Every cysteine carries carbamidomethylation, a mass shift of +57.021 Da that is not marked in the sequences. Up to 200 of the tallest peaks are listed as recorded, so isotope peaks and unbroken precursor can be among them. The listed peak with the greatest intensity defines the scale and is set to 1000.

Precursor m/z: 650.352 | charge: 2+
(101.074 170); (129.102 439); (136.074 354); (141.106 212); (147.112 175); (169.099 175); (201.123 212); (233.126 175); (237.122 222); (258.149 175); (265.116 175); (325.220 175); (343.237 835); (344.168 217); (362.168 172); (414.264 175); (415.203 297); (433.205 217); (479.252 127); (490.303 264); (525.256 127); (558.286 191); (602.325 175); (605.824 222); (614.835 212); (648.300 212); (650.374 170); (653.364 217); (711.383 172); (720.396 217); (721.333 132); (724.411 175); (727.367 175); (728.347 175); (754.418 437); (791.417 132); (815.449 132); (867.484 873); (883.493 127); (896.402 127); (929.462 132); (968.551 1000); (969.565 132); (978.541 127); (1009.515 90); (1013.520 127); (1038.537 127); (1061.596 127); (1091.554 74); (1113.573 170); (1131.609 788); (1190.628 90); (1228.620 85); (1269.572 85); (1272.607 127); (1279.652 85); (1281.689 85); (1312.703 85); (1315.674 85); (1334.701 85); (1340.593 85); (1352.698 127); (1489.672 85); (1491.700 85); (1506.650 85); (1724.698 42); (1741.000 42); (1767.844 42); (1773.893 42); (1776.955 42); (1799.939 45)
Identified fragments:
147.112 y1+
343.237 y3+
490.303 y4+
653.364 y5+
754.418 y6+
867.484 y7+
968.551 y8+
1131.609 y9+
614.835 y10++
169.099 b2+
433.205 b4+
129.102 y1-H2O+
605.824 y10-H2O++
415.203 b4-H2O+
362.168 int PYT
479.252 int YTLT
136.074 immonium Y
Sequence: APYTLTYFPVK (0.99)
Elemental formula: C65H94N12O16
Calculated mass: 1298.6911 Da
Cleavages seen: 9 of 10

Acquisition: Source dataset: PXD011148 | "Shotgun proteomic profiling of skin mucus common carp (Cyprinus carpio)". The sample analysed here came from Cyprinus carpio. Digestion of the proteins employed trypsin. The mass spectrometer was TripleTOF 5600.